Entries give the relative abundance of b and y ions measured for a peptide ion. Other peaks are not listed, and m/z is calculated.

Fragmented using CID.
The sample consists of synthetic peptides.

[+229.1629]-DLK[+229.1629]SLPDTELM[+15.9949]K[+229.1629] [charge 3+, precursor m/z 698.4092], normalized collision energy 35
345.197 6 b1
376.276 10 y1
451.789 23 b4²⁺
508.331 97 b5²⁺
523.311 6 y2
539.786 3 y7²⁺
614.371 100 b7²⁺
636.395 10 y3
664.895 10 b8²⁺
729.416 26 b9²⁺
765.438 3 y4
785.958 16 b10²⁺
859.476 6 b11²⁺
866.485 29 y5
875.015 6 y11²⁺
1015.655 23 b5
1078.565 23 y7

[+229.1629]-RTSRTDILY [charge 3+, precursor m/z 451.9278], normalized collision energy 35
182.081 19 y1
295.165 7 y2
365.730 5 b4²⁺
408.249 5 y3
416.254 5 b5²⁺
473.767 100 b6²⁺
530.309 33 b7²⁺
586.851 48 b8²⁺

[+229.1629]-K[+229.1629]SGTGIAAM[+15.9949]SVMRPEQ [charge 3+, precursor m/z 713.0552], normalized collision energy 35
373.172 14 y3
445.279 29 b5²⁺
501.821 71 b6²⁺
529.273 14 y4
537.340 71 b7²⁺
568.265 29 y10²⁺
572.858 100 b8²⁺
646.376 29 b9²⁺
660.313 43 y5
689.892 14 b10²⁺
739.426 14 b11²⁺
759.382 14 y6
804.946 14 b12²⁺
846.414 43 y7
882.997 29 b13²⁺
993.449 14 y8
1064.486 14 y9

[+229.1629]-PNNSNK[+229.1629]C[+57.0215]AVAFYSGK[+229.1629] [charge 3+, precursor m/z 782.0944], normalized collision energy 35
376.276 25 y1
433.297 11 y2
441.266 3 b2
520.329 36 y3
536.305 3 y8²⁺
555.309 8 b3
557.324 19 b6²⁺
616.321 6 y9²⁺
637.340 22 b7²⁺
642.341 6 b4
672.858 64 b8²⁺
683.393 42 y4
722.393 64 b9²⁺
756.384 33 b5
757.911 100 b10²⁺
794.950 8 y10²⁺
830.461 42 y5
831.445 50 b11²⁺
851.971 8 y11²⁺
895.487 8 y12²⁺
901.498 47 y6
912.977 44 b12²⁺
952.509 6 y13²⁺
956.493 22 b13²⁺
985.004 17 b14²⁺
1000.567 14 y7
1009.530 3 y14²⁺
1071.604 17 y8
1231.634 3 y9

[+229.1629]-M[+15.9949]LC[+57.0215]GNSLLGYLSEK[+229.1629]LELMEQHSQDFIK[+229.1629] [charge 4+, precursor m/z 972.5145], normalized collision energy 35
376.276 58 y1
377.206 16 b1
489.360 26 y2
490.290 16 b2
552.306 32 y7²⁺
616.335 11 y8²⁺
636.428 100 y3
650.320 5 b3
707.342 5 b4
735.410 16 y14³⁺
746.377 11 y10²⁺
751.455 42 y4
802.919 21 y11²⁺
807.435 5 y16³⁺
821.385 5 b5
845.129 16 y17³⁺
867.440 11 y12²⁺
879.514 47 y5
899.484 16 y18³⁺
908.417 32 b6
918.491 32 y19³⁺
923.982 16 y13²⁺
956.186 26 y20³⁺
966.546 26 y6
993.880 11 y21³⁺
1003.515 53 b22³⁺
1021.047 21 b14²⁺
1021.501 26 b7
1022.891 16 y22³⁺
1046.201 21 b23³⁺
1060.905 5 y23³⁺
1077.589 16 b15²⁺
1079.912 16 y24³⁺
1084.543 37 b24³⁺
1102.611 11 y14²⁺
1103.605 37 y7
1133.566 74 b25³⁺
1134.585 26 b8
1142.110 47 b16²⁺
1167.132 26 y15²⁺
1170.951 5 y26³⁺
1171.261 79 b26³⁺
1191.606 21 b9
1198.652 47 b17²⁺
1210.648 37 y16²⁺
1231.663 26 y8
1264.172 16 b18²⁺
1267.190 16 y17²⁺
1328.694 58 b19²⁺
1348.722 11 y18²⁺
1354.670 5 b10
1360.706 42 y9
1377.233 21 y19²⁺
1392.723 58 b20²⁺
1433.775 5 y20²⁺
1467.754 5 b11

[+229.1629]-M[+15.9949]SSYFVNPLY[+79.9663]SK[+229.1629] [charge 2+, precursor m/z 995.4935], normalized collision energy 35
376.276 12 y1
377.206 7 b1
463.308 20 y2
464.238 6 b2
551.270 6 b3
706.337 17 y3
714.333 16 b4
819.422 6 y4
861.401 19 b5
916.474 100 y5
960.470 45 b6
1030.517 69 y6
1074.513 47 b7
1129.586 24 y7
1171.566 1 b8
1276.654 36 y8
1284.650 8 b9
1439.717 12 y9
1526.749 8 y10
1527.679 12 b10
1613.781 10 y11
1614.711 10 b11

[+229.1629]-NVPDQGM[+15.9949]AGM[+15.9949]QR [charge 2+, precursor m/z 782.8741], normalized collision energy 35
344.213 25 b1
443.282 50 b2
655.361 100 b4
910.387 38 y8
1058.514 38 b8
1122.467 38 y10

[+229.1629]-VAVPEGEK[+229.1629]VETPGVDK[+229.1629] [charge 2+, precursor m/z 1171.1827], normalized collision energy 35
329.239 1 b1
376.276 31 y1
400.276 40 b2
491.303 11 y2
499.344 46 b3
590.371 5 y3
596.397 2 b4
647.393 7 y4
715.935 3 y9²⁺
725.440 14 b5
744.445 56 y5
748.940 5 b10²⁺
782.461 4 b6
799.464 4 b11²⁺
808.967 28 y11²⁺
845.493 40 y6
847.990 5 b12²⁺
873.488 7 y12²⁺
911.504 18 b7
922.014 88 y13²⁺
971.549 17 y14²⁺
974.536 17 y7
983.549 50 b15²⁺
1007.067 22 y15²⁺
1073.604 14 y8
1268.761 15 b8
1367.830 20 b9
1430.862 22 y9
1496.872 42 b10
1559.905 2 y10
1597.920 44 b11
1616.926 21 y11
1694.973 3 b12
1745.969 3 y12
1843.021 100 y13
1851.063 7 b14
1942.090 5 y14
1966.090 61 b15

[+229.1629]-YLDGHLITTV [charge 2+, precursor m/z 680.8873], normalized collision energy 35
219.134 2 y2
320.182 3 y3
393.234 2 b1
408.216 41 b5²⁺
433.266 2 y4
464.758 100 b6²⁺
506.318 2 b2
521.300 96 b7²⁺
546.350 2 y5
571.824 38 b8²⁺
621.345 27 b3
622.348 28 b9²⁺
740.430 6 y7
815.425 13 b5
855.457 1 y8
928.509 18 b6
1041.593 19 b7

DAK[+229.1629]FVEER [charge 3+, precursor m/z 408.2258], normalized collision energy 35
175.119 26 y1
187.071 11 b2
217.106 3 y3²⁺
266.640 11 y4²⁺
272.668 32 b3²⁺
304.162 20 y2
340.174 51 y5²⁺
346.202 43 b4²⁺
395.737 99 b5²⁺
433.204 100 y3
460.258 14 b6²⁺
518.803 51 y6²⁺
524.779 20 b7²⁺
532.273 86 y4
544.329 73 b3
554.322 3 y7²⁺
679.341 22 y5
691.398 12 b4